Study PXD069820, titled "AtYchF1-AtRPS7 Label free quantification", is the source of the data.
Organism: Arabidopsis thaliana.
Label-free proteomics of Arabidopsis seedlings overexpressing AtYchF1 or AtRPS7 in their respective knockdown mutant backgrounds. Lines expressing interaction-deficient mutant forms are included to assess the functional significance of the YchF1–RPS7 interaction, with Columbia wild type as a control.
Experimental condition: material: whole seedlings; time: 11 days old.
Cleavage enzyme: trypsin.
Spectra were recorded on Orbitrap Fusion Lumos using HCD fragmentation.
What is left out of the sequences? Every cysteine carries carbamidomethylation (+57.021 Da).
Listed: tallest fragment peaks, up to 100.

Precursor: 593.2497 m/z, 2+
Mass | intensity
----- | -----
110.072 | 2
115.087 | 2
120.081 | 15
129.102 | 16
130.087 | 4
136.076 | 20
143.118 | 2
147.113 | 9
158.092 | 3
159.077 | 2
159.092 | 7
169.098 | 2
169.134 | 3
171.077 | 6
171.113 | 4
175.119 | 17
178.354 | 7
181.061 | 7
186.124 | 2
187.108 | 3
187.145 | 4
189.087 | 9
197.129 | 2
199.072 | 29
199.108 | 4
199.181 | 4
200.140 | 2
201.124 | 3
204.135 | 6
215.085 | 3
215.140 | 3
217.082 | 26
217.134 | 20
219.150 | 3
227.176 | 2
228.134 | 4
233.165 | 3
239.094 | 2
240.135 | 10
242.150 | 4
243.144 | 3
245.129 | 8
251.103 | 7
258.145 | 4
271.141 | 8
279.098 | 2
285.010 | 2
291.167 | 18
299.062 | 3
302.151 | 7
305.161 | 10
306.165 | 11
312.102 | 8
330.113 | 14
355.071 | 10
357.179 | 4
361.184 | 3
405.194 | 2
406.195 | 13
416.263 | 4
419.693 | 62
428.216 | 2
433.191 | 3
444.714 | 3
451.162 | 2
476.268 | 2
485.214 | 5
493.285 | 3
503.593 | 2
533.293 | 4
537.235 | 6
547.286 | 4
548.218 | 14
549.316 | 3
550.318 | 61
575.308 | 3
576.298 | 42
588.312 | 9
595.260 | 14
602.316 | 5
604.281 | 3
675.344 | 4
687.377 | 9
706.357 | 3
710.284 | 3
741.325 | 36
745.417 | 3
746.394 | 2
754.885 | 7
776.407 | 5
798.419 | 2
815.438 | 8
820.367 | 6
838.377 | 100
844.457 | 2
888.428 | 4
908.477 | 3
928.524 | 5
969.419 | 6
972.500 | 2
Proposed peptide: ESMPFGMDSGK
Probability correct: 99%
Modified residues: none
Molecular formula: C49H76N12O18S2
Monoisotopic mass: 1184.4842 Da
Error: +0.5 ppm
Backbone bonds with an ion: 8 of 10
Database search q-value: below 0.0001
Order not fixed by the main ion series: E1-S2, F5-G6
Fragment annotation: 120.081 imm(F); 129.102 y1-H2O; 130.087 y1-NH3; 147.113 y1; 186.124 y2-H2O; 187.108 y2-NH3; 189.087 a2; 199.072 b2-H2O; 204.135 y2; 217.082 b2; 217.134 int. PF-CO; 245.129 int. PF; 291.167 y3; 302.151 int. PFG; 330.113 b3-H2O; 406.195 y4; 419.693 y8²⁺; 433.191 int. MPFG; 451.162 int. FGMD; 485.214 y9²⁺; 537.235 y5; 548.218 int. PFGMD; 741.325 y7; 820.367 y8-H2O; 838.377 y8; 969.419 y9